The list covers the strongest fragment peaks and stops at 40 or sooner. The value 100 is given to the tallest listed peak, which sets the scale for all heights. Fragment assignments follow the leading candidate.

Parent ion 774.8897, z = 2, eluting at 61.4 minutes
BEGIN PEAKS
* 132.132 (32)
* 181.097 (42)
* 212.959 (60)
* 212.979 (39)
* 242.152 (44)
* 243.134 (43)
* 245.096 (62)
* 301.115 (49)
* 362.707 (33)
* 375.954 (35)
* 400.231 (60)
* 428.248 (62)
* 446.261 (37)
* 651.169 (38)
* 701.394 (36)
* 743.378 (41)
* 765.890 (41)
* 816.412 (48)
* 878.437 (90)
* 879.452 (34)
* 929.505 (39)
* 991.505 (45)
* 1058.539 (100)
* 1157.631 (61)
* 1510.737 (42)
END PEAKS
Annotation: b2-CH4SO+ (181.097); b2+ (245.096); y4+ (400.231); y7+ (701.394); p-H2O++ (765.890); y8+ (816.412); y9+ (929.505); y10+ (1058.539); y11+ (1157.631)
Likeliest peptide: M(+15.99)PFVELDTSLPAGR
Assignment confidence: 99%
Elemental formula: C68H109N17O22S; Theoretical neutral mass: 1547.7654 Da; Explained intensity: 40%; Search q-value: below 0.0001; Observed mass: 1547.765 Da

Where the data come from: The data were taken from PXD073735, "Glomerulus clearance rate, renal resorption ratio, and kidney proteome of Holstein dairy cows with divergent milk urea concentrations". The sample derives from Bos taurus. Digestion of the proteins employed trypsin. The experiment used Q Exactive HF as its mass spectrometer.